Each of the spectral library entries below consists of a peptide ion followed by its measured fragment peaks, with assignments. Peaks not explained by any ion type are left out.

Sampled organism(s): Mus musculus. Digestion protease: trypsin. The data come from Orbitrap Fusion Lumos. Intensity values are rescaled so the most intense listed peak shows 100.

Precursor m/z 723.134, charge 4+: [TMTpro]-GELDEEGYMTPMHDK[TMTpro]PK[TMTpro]
  102.055:31 [Imm-E]
  104.054:21 [Imm-M]
  110.072:37 [Imm-H]
  136.076:100 [Imm-Y]
  245.078:11 [internal DE]
  253.094:9 [internal HD]
  305.216:18 [tag ion]
  411.594:12 [y5+++]
  451.320:21 [y1]
  490.844:17 [y3++]
  491.274:32 [b2]
  548.373:75 [y2]
  604.364:28 [b3]
  616.887:22 [y5++]
  682.399:12 [y6++]
  719.393:65 [b4]
  730.933:41 [y7++]
  848.429:39 [b5]
  913.494:11 [internal PMHDK[TMTpro]]
  977.490:17 [b6]
  1034.498:60 [b7]
  1197.575:16 [b8]
Estimated confidence: 0.99

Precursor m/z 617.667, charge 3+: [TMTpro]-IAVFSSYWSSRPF
  120.081:100 [Imm-F]
  136.076:74 [Imm-Y]
  159.092:38 [Imm-W]
  207.114:5 [internal FS-CO]
  235.107:4 [internal FS]
  263.140:25 [y2]
  305.217:6 [tag ion]
  331.171:6 [internal SSR]
  390.305:11 [a1]
  418.299:30 [b1]
  489.338:66 [b2]
  506.269:7 [y4]
  517.250:7 [internal WSSR]
  560.414:11 [a3]
  588.405:84 [b3]
  593.308:41 [y5]
  735.480:11 [b4]
  779.384:38 [y6]
  804.502:9 [b5-H2O]
  891.537:10 [b6-H2O]
  942.448:8 [y7]
Estimated confidence: 0.99

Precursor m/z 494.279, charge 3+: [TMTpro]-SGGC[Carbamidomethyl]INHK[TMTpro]
  110.072:100 [Imm-H]
  294.694:9 [y2++]
  305.217:23 [tag ion]
  449.271:13 [b2]
  451.322:64 [y1]
  506.290:26 [b3]
  588.381:15 [y2]
  638.328:26 [a4]
  666.323:50 [b4]
  702.429:13 [y3]
  893.445:15 [b6]
Estimated confidence: 0.98

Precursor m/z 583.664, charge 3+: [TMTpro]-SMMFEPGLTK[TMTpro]
  102.056:17 [Imm-E]
  120.081:100 [Imm-F]
  155.083:53 [internal PG]
  284.125:14 [internal EPG]
  305.217:23 [tag ion]
  392.251:24 [b1]
  451.325:74 [y1]
  523.289:42 [b2]
  552.370:65 [y2]
  654.326:67 [b3]
  665.452:16 [y3]
  679.362:26 [y9++]
  722.477:31 [y4]
  801.403:27 [b4]
  819.529:16 [y5]
  930.440:27 [b5]
Estimated confidence: 0.90